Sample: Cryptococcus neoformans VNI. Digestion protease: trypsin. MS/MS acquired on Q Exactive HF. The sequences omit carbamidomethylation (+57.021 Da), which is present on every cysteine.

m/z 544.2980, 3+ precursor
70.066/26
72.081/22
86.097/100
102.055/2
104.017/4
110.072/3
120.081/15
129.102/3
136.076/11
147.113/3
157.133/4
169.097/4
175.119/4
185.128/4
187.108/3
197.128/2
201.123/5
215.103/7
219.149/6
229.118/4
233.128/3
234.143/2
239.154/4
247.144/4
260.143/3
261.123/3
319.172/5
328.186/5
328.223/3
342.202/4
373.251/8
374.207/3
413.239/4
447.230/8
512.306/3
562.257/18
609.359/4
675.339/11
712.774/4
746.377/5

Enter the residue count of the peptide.
It has 15 residues.

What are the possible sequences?
VDLLAPYLALDQGSR - 0.99

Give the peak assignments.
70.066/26 imm P
72.081/22 imm V
86.097/100 imm L/I
102.055/2 unassigned
104.017/4 unassigned
110.072/3 unassigned
120.081/15 unassigned
129.102/3 unassigned
136.076/11 imm Y
147.113/3 unassigned
157.133/4 int. LA-CO
169.097/4 int. AP
175.119/4 y1
185.128/4 int. LA
187.108/3 a2
197.128/2 unassigned
201.123/5 int. DL-CO
215.103/7 b2
219.149/6 unassigned
229.118/4 int. DL
233.128/3 int. PY-CO
234.143/2 unassigned
239.154/4 unassigned
247.144/4 unassigned
260.143/3 unassigned
261.123/3 int. PY
319.172/5 y3
328.186/5 b3
328.223/3 unassigned
342.202/4 int. DLL
373.251/8 unassigned
374.207/3 int. PYL
413.239/4 int. DLLA
447.230/8 y4
512.306/3 b5
562.257/18 y5
609.359/4 b6
675.339/11 y6
712.774/4 unassigned
746.377/5 y7

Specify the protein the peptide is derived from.
Glutamine synthetase (CNAG_00457, J9VJ14), residues 10 to 24.

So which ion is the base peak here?
The ion imm L/I gives the peak at m/z 86.097; it corresponds to the immonium ion of leucine or isoleucine.

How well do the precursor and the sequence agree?
The m/z should be 544.2982 in theory, so the error is -0.3 ppm.